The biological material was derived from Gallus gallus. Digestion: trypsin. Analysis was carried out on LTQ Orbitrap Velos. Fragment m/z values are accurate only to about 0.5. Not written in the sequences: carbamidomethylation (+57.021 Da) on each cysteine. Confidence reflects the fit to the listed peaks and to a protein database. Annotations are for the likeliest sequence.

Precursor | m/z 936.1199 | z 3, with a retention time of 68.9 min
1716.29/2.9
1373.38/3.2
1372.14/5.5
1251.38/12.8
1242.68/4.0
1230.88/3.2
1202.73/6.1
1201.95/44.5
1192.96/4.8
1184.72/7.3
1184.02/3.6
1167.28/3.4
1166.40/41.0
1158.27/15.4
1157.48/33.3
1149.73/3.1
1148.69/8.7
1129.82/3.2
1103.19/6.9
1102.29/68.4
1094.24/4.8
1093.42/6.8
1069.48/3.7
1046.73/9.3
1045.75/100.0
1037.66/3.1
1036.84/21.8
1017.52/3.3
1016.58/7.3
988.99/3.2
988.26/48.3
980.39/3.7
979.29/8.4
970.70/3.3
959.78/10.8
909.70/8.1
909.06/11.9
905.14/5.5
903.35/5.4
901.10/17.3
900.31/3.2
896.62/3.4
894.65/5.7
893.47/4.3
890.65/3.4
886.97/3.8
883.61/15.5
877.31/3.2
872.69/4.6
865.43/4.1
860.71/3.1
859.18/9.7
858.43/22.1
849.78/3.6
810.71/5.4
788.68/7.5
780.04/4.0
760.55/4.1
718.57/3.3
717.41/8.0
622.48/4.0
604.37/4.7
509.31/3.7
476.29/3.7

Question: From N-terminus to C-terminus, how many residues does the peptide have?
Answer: A total of 26 residues.

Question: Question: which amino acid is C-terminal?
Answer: R = arginine.

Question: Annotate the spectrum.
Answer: 509.31 = y4+ | 622.48 = y5+ | 872.69 = y7+ | 1016.58 = y9+ | 1129.82 = y10+ | 1230.88 = y11+ | 760.55 = y13++ | 858.43 = y15++ | 909.06 = y16++ | 988.26 = y18++ | 1045.75 = y19++ | 1102.29 = y20++ | 1166.40 = y21++ | 1201.95 = y22++ | 1251.38 = y23++ | 883.61 = y24+++ | 476.29 = b5+ | 979.29 = y18-H2O++ | 780.04 = b15-H2O++ | 886.97 = b17-H2O++ | 959.78 = y17++ or y8+ | 1036.84 = b20++ or y19-H2O++ | 1157.48 = y21-H2O++ or y21-NH3++ | 1017.52 = y9+ isotope

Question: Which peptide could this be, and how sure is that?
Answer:
- SAM(ox)VAQLDGTTPVCETIGSHLLNYGR (confidence 0.99)

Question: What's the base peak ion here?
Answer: It is y19++ at m/z 1045.75: the last 19 residues (DGTTPVCETIGSHLLNYGR), charge 2+.

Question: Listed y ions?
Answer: y4, y5, y7, y9, y10, y11, y13, y15, y16, y18, y19, y20, y21, y22, y23 and y24.